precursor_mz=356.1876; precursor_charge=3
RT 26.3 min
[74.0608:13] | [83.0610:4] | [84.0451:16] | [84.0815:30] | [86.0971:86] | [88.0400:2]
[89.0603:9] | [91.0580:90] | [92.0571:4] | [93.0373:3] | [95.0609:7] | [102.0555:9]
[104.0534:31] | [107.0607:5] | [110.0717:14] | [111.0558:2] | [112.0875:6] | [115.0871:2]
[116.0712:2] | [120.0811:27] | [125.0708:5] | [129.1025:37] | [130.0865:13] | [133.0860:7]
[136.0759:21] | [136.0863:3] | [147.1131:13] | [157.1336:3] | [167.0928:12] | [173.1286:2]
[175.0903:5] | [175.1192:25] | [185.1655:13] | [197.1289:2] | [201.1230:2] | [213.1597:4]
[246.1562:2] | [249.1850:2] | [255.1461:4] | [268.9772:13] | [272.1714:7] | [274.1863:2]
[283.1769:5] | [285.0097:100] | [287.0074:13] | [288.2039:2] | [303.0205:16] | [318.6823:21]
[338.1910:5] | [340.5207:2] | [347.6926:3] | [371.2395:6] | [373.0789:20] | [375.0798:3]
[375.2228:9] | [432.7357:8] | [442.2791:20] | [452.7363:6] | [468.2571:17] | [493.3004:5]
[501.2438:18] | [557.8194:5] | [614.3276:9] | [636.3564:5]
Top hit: MADLH(cam)AVPR (confidence 0.90)
Modifications: carbamidomethylation on H5
Formula: C45H75N15O13S
Error: +1.9 ppm
Cleavages seen: 8 of 8
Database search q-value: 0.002
Measured neutral mass: 1065.541 Da
Stretches of unproven order: none
Peak labels: y1 at 175.1192 | y2 at 272.1714 | y3 at 371.2395 | y4 at 442.2791 | y5 at 636.3564 | y5^2 at 318.6823 | y6^2 at 375.2228 | y7^2 at 432.7357 | y8^2 at 468.2571 | y2-17 at 255.1461 | a2 at 175.0903 | immonium L/I at 86.0971 | immonium D at 88.0400 | immonium M at 104.0534 | immonium H at 110.0717 | immonium R-17 at 112.0875

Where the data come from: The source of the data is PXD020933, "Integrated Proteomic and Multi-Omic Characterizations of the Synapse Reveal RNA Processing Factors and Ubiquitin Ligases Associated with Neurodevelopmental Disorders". Organisms in this study: Homo sapiens and Mus musculus. The enzyme used for digestion was trypsin. The measurements used Q Exactive as the mass spectrometer and HCD for fragmentation.